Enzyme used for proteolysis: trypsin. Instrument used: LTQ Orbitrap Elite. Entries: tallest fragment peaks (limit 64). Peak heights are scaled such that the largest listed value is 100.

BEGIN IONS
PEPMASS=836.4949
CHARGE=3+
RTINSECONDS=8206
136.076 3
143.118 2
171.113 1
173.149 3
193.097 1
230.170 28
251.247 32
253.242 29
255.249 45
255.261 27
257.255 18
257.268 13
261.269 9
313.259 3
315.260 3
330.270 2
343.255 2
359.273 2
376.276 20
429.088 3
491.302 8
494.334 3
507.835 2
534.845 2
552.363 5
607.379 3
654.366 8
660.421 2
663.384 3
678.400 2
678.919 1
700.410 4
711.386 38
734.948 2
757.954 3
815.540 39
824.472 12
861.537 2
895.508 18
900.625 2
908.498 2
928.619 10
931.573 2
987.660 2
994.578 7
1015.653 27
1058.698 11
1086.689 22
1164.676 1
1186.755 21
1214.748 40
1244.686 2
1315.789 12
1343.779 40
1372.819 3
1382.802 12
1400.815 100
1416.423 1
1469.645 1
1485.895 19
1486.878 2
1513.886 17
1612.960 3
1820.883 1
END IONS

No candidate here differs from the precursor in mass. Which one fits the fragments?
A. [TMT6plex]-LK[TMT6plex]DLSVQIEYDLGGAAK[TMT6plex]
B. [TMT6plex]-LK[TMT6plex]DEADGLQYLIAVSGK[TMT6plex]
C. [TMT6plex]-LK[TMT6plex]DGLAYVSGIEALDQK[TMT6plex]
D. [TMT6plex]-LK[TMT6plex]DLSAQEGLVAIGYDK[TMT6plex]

The answer is D. Matches (b and y ions) = 5 for A, 4 for B, 3 for C and 18 for D.

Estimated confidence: firm
Assigned peaks: 136.076 immonium Y, 143.118 internal-GL-CO, 171.113 internal-GL, 230.170 cleaved tag, 315.260 a1, 343.255 b1, 376.276 y1, 491.302 y2, 534.845 b6-H2O^2, 654.366 y3, 711.386 y4, 815.540 b3, 824.472 y5, 895.508 y6, 900.625 a4, 928.619 b4, 987.660 a5, 994.578 y7, 1015.653 b5, 1058.698 a6, 1086.689 b6, 1164.676 y9, 1186.755 a7, 1214.748 b7, 1315.789 a8, 1343.779 b8, 1372.819 a9, 1382.802 b9-H2O, 1400.815 b9, 1485.895 a10, 1513.886 b10, 1612.960 b11